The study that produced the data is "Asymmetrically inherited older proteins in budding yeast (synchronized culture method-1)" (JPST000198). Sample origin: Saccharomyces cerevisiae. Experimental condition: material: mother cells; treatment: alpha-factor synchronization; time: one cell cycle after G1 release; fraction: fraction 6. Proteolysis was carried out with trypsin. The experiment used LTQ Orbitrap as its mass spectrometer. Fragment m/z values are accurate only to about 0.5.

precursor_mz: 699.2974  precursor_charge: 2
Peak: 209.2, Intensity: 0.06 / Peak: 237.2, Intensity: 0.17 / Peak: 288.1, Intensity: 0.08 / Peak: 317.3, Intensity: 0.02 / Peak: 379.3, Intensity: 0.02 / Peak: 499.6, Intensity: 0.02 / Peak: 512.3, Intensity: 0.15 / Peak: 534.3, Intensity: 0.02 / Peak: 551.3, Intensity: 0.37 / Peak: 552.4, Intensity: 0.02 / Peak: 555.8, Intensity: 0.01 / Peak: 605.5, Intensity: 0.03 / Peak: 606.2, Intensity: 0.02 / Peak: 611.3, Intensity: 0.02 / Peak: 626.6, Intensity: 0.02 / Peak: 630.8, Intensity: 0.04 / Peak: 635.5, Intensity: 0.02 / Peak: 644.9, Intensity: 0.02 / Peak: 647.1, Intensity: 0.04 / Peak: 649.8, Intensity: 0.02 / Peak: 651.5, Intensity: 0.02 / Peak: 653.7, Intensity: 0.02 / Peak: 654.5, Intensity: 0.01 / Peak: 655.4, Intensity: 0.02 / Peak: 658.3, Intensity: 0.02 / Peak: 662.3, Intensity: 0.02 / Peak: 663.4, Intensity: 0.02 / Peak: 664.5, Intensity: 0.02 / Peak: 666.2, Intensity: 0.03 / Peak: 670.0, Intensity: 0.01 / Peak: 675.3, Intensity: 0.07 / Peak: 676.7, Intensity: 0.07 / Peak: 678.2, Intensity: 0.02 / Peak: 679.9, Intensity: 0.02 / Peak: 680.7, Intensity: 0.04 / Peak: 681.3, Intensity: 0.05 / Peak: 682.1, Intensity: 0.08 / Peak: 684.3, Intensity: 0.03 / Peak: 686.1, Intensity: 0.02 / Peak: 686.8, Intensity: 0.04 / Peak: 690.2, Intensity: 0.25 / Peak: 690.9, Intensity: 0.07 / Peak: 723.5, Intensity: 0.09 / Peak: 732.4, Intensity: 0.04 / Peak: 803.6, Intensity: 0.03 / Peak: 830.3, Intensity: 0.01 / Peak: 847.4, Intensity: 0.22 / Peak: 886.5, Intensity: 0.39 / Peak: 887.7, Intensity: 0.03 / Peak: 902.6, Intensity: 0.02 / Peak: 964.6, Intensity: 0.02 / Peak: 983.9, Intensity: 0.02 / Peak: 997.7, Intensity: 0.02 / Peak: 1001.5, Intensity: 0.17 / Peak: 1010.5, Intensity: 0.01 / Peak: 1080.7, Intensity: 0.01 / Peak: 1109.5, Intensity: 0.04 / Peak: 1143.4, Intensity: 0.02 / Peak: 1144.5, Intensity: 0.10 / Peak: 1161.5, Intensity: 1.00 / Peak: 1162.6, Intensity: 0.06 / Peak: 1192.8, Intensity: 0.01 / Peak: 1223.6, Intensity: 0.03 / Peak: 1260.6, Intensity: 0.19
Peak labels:
- 551.3: y4
- 723.5: y6 +GD
- 886.5: y7 +Y
- 1001.5: y8 +D
- 1161.5: y9 +C(+57.02)
- 1260.6: y10 +V
- 630.8: y10^2
- 237.2: b2 +HV
- 512.3: b4 +C(+57.02)D
- 675.3: b5 +Y
- 732.4: b6 +G
- 847.4: b7 +D
- 1109.5: b9 +YV
- 1223.6: b10 +N
- 534.3: y4-NH3
- 1144.5: y9-NH3
- 209.2: a2
- 690.2: precursor-H2O^2
- 552.4: y4 isotope
- 887.7: y7 isotope
- 1162.6: y9 isotope
Potential peptides:
#1 HVC(+57.02)DYGDYVNR (confidence 99%)
Theoretical neutral mass: 1396.5830 Da; Precursor mass error: -2.0 ppm; Intensity explained: 75%; Bonds covered: 9 of 10; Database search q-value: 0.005; Taxon: Saccharomyces cerevisiae; Precursor neutral mass: 1396.580 Da; Stretches of unproven order: Y8-V9